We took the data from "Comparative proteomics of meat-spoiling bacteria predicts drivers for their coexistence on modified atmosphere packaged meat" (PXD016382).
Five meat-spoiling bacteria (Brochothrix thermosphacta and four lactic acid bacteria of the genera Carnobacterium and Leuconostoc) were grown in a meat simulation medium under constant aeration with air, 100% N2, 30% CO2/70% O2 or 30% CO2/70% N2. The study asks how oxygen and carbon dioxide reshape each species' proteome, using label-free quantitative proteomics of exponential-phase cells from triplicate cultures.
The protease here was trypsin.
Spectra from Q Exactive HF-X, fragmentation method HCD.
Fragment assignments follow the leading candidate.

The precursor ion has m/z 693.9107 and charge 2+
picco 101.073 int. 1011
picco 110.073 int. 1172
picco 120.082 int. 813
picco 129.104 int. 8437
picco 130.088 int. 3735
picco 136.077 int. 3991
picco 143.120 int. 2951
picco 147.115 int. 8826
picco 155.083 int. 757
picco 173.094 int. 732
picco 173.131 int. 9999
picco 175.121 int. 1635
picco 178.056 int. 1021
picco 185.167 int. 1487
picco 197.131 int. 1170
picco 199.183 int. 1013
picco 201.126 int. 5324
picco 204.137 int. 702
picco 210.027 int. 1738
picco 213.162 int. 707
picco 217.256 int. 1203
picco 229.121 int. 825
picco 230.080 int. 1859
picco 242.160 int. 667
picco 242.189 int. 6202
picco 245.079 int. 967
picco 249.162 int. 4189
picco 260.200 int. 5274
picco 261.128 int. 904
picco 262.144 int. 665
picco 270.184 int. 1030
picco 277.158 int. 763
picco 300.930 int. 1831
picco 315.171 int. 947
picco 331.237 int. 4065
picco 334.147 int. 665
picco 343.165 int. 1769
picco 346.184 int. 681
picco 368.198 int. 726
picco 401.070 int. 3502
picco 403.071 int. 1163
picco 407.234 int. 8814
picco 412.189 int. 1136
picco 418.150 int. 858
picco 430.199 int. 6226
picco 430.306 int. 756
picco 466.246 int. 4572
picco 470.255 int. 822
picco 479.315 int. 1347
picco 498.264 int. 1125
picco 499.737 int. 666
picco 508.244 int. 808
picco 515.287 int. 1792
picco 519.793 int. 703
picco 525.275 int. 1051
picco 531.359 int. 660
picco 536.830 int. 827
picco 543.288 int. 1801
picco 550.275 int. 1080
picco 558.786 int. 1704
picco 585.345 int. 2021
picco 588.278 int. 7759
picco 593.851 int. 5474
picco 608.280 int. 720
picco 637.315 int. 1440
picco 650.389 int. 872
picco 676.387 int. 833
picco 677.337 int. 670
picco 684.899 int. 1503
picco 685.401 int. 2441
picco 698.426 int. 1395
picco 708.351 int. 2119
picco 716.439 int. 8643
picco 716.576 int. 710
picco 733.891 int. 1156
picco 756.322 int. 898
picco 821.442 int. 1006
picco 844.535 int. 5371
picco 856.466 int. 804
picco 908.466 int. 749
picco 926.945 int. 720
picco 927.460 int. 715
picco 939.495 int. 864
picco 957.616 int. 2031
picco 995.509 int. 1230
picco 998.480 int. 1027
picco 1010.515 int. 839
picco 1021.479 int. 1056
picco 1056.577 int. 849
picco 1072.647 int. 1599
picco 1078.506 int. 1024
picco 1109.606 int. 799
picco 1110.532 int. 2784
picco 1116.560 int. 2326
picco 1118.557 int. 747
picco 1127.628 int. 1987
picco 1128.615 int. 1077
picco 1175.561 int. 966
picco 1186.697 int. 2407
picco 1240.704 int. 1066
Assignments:
- 101.073: immonium Q
- 129.104: y1-H2O
- 130.088: y1-NH3
- 147.115: y1
- 173.131: a2
- 201.126: b2
- 229.121: internal DL
- 230.080: internal ND
- 242.189: y2-H2O
- 260.200: y2
- 315.171: b3
- 331.237: y3
- 343.165: internal LND
- 412.189: b4-H2O
- 430.199: b4
- 430.306: y4
- 470.255: b9-H2O++
- 479.315: y9++
- 515.287: a5
- 519.793: b10-H2O++
- 525.275: b5-H2O
- 531.359: y5
- 536.830: y10++
- 543.288: b5
- 585.345: y11-NH3++
- 593.851: y11++
- 650.389: y12++
- 684.899: precursor-H2O++
- 685.401: precursor-NH3++
- 698.426: y7-H2O
- 716.439: y7
- 844.535: y8
- 856.466: b8
- 939.495: b9-H2O
- 957.616: y9
- 1056.577: b10
- 1072.647: y10
- 1109.606: b11-H2O
- 1127.628: b11
- 1186.697: y11
- 1240.704: b12
Possible identities: {"SLNDLKGQTVALK": "99%"}
Mods: none; Formula: C60H107N17O20; Mass error: +13.7 ppm; Matched intensity: 56%; Source protein: ABC transporter substrate-binding protein/permease (KII88_01910, A0AB35FXG3); Protein positions: 127-139; Species: Leuconostoc gelidum; Neutral mass: 1385.807 Da